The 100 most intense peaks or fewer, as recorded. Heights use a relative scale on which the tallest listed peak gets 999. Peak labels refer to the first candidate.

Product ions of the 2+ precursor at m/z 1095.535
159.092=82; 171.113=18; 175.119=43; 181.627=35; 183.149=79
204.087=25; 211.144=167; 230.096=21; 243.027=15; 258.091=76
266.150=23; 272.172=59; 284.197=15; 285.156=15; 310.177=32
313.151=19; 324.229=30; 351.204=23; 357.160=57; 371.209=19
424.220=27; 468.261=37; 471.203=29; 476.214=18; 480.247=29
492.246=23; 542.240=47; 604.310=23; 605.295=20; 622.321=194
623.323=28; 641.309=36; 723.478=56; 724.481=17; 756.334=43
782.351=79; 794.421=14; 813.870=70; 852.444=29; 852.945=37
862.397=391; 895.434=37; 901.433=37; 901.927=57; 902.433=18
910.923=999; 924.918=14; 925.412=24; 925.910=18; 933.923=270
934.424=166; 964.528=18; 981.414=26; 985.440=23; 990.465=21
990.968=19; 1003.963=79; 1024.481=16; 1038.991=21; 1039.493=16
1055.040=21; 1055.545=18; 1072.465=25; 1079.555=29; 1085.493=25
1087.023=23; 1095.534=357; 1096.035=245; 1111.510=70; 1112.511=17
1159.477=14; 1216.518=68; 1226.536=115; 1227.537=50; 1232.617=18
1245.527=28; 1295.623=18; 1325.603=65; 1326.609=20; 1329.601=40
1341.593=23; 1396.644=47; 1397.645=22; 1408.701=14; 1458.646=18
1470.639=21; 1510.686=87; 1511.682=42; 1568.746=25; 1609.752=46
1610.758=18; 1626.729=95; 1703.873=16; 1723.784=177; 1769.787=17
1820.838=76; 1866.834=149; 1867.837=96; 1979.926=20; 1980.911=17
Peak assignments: 310.177: y2 +YK, 424.220: y3 +N, 622.321: y5 +PT, 782.351: y6 +C(cam), 895.434: y7 +L, 1024.481: y8 +E, 1111.510: y9 +S, 1226.536: y10 +D, 1325.603: y11 +V, 1396.644: y12 +A, 1510.686: y13 +N, 1609.752: y14 +V, 1769.787: y15 +C(cam), 1866.834: y16 +P, 933.923: y16++, 1979.926: y17 +I, 990.465: y17++, 1038.991: y18++ +P, 211.144: b2 +IP, 324.229: b3 +I, 794.421: b7, 964.528: b9 +AV, 1079.555: b10 +D, 1295.623: b12 +SE, 1568.746: b14 +LC(cam), 604.310: y5-H2O, 605.295: y5-NH3, 924.918: y16-H2O++, 925.412: y16-NH3++, 183.149: a2, 1087.023: p-NH3++, 1095.534: p++, 285.156: VNA internal, 313.151: PTN internal, 357.160: PC(cam)V internal, 471.203: PC(cam)VN internal, 476.214: PTNY internal, 542.240: PC(cam)VNA internal, 641.309: PC(cam)VNAV internal, 623.323: y5 isotope, 925.910: y16-NH3++ isotope, 934.424: y16++ isotope, 990.968: y17++ isotope, 1039.493: y18++ isotope, 1096.035: p++ isotope, 1112.511: y9 isotope, 1227.537: y10 isotope, 1326.609: y11 isotope, 1397.645: y12 isotope, 1511.682: y13 isotope, 1610.758: y14 isotope, 1867.837: y16 isotope
Best match: IPIPC(cam)VNAVDSELC(cam)PTNYK
Estimated probability: 0.99
Mods: carbamidomethylation on C5 and carbamidomethylation on C14; Backbone bonds with an ion: 16 of 18; Measured neutral mass: 2189.055 Da
Probably mixed in: IAWPPPAELGSSGSTMEEGFK [z=2] - 351.204: y3, 371.209: b3, 468.261: b4, 480.247: y4, 1072.465: y10, 1216.518: y12, 1329.601: y13, 1458.646: y14, 1626.729: y16, 1723.784: y17, 1820.838: y18

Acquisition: Sample from Cricetulus griseus. Sample details: strain: CHO-K1GS (non-antibody producing); material: cell pellet; medium: CD FortiCHO with 4 mM L-glutamine; treatment: cycloheximide before harvest; dose: 100 µg/ml for 5 min; time: 96 h (exponential phase). Digested with trypsin. For these measurements the instrument was Orbitrap Eclipse and fragmentation was done by HCD.